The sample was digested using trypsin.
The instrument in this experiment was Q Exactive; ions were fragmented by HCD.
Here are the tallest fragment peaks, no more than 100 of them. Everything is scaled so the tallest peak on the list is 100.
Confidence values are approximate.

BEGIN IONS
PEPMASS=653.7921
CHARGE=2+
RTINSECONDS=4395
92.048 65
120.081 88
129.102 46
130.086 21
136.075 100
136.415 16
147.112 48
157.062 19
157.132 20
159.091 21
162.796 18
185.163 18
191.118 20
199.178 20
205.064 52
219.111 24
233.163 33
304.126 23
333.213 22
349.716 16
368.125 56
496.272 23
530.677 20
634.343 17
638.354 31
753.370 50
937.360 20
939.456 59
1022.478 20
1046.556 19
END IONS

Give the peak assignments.
147.11 -> y1+ +K | 333.21 -> y3+ +SV | 496.27 -> y4+ +Y | 638.35 -> y6+ +AA | 753.37 -> y7+ +D | 939.46 -> y8+ +W | 205.06 -> b2+ +M(+15.99)G | 368.13 -> b3+ +Y | 129.10 -> y1-H2O+ | 130.09 -> y1-NH3+ | 304.13 -> b3-CH4SO+ | 136.08 -> immonium Y | 159.09 -> immonium W

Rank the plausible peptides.
M(+15.99)GYWDAAYSVK (0.99)

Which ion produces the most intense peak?
The ion immonium Y accounts for m/z 136.075: the immonium ion of tyrosine.

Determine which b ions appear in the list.
b2 and b3.

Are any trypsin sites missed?
None.